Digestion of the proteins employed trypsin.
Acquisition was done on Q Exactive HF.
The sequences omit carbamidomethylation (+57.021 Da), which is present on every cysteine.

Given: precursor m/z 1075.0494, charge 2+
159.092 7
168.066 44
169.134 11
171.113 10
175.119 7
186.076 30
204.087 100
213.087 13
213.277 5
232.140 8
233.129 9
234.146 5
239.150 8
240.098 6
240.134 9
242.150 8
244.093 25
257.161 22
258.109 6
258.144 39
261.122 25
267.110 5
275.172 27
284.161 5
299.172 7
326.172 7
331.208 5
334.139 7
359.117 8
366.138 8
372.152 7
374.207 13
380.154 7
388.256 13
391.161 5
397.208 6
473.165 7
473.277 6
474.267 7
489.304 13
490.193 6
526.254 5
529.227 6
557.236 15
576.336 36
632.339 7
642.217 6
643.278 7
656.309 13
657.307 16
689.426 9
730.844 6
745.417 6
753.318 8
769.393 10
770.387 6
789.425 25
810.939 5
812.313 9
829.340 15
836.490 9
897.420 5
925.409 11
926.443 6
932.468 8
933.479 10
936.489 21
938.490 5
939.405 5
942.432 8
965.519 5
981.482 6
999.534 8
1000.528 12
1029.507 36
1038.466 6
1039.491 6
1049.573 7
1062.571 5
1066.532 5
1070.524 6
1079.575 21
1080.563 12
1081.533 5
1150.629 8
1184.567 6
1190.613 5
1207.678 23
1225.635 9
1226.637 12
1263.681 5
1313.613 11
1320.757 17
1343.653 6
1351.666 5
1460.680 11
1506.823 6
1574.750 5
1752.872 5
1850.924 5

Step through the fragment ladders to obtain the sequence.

At charge 2+, a precursor m/z of 1075.0494 gives a neutral mass of 2148.084 Da.

The y series is read from the C-terminus and starts from water plus a proton (19.018):
y2 275.172: +256.154 = maybe K + Q; order not shown
y3 388.256: +113.084 = L/I
y4 489.304: +101.048 = T
y5 576.336: +87.032 = S
y6 689.426: +113.090 = L/I
y7 836.490: +147.064 = F
y8 965.519: +129.029 = E
y9 1079.575: +114.056 = N
y10 1207.678: +128.103 = K
y11 1320.757: +113.079 = L/I
y12 1506.823: +186.066 = W
y? 1850.924: +344.101 = a gap that this step does not resolve
Remaining mass between the last y ion and MH+: 298.17 = a gap that this step does not resolve

b series (read from the N-terminus; start 1.007, a proton):
b2 171.113: +170.106 = maybe A + V, or G + L/I; order not shown
b3 299.172: +128.059 = Q
b5 529.227: +230.055 = perhaps D + D
b6 643.278: +114.051 = N
b7 829.340: +186.062 = W
b8 942.432: +113.092 = L/I
b9 1070.524: +128.092 = K
b10 1184.567: +114.043 = N
b11 1313.613: +129.046 = E
b12 1460.680: +147.067 = F

So far the sequence reads [gap 170.106]Q[gap 230.055]NWLKNEFLSTL[gap 256.154], with masses in place of the unread parts. Any L could be I.

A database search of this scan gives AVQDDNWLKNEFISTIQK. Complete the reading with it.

AV weighs 170.106, for the gap of 170.106.
DD weighs 230.054, for the gap of 230.055.
QK weighs 256.154, for the gap of 256.154.
The peptide's calculated mass is 2148.085 Da.

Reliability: 99%
What each peak is:
258.144 → y2-NH3+
576.336 → y5+
275.172 → y2+
1207.678 → y10+
257.161 → y2-H2O+
1079.575 → y9+
1320.757 → y11+
657.307 → b11++
829.340 → b7+
388.256 → y3+
489.304 → y4+
1313.613 → b11+
925.409 → b8-NH3+
1460.680 → b12+
171.113 → b2+
689.426 → y6+
812.313 → b7-NH3+
836.490 → y7+
942.432 → b8+
643.278 → b6+
473.165 → int. QDDN
159.092 → immonium W
299.172 → b3+
981.482 → y16-NH3++
1070.524 → b9+
745.417 → y12-NH3++
730.844 → b12++
1506.823 → y12+
1184.567 → b10+
529.227 → b5+
391.161 → int. NEF
965.519 → y8+
810.939 → y13++
1850.924 → y15+
1066.532 → prec-NH3++